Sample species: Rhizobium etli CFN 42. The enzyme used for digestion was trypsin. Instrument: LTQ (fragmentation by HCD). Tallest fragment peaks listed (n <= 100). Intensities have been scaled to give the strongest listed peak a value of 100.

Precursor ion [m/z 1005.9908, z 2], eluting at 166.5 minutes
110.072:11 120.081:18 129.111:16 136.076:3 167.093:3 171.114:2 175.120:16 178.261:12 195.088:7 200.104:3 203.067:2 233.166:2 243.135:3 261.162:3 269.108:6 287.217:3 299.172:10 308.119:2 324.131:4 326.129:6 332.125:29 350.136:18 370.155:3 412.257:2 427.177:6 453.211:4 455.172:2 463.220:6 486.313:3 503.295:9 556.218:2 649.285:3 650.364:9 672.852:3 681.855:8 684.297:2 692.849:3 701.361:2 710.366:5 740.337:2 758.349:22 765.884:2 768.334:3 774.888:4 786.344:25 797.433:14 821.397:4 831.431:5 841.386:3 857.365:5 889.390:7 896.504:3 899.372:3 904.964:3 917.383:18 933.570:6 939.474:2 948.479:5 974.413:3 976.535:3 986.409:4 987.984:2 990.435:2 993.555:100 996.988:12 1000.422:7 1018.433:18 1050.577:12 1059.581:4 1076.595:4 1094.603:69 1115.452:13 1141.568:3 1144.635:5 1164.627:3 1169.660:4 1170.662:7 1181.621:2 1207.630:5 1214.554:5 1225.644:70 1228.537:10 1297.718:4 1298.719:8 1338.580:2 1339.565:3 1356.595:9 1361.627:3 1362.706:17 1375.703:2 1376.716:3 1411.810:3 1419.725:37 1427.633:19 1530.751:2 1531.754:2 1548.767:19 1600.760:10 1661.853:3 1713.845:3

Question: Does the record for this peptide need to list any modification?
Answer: No, none.

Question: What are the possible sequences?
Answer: DSFLEGHMTPVFFGSALR
How sure: 99%

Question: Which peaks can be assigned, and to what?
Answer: 175.120 -> y1, 503.295 -> y5, 650.364 -> y6, 797.433 -> y7, 896.504 -> y8, 993.555 -> y9, 1094.603 -> y10, 1225.644 -> y11, 1362.706 -> y12, 681.855 -> y12++, 1419.725 -> y13, 710.366 -> y13++, 1548.767 -> y14, 774.888 -> y14++, 1661.853 -> y15, 831.431 -> y15++, 904.964 -> y16++, 948.479 -> y17++, 203.067 -> b2, 350.136 -> b3, 463.220 -> b4, 649.285 -> b6, 786.344 -> b7, 917.383 -> b8, 1018.433 -> b9, 1214.554 -> b11, 1361.627 -> b12, 976.535 -> y9-NH3, 1076.595 -> y10-H2O, 1207.630 -> y11-H2O, 672.852 -> y12-H2O++, 701.361 -> y13-H2O++, 1530.751 -> y14-H2O, 1531.754 -> y14-NH3, 765.884 -> y14-H2O++, 939.474 -> y17-H2O++, 332.125 -> b3-H2O, 768.334 -> b7-H2O, 899.372 -> b8-H2O, 1000.422 -> b9-H2O, 758.349 -> a7, 889.390 -> a8, 990.435 -> a9, 996.988 -> prec-H2O++, 167.093 -> int GH-CO, 195.088 -> int GH, 233.166 -> int FL-CO, 243.135 -> int LE, 261.162 -> int FL, 269.108 -> int HM, 324.131 -> int EGH, 326.129 -> int GHM, 370.155 -> int HMT, 427.177 -> int GHMT, 455.172 -> int EGHM, 110.072 -> Imm-H, 120.081 -> Imm-F

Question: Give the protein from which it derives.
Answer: Peptide chain release factor 3 (prfC, Q2KDD3), residues 236 to 253.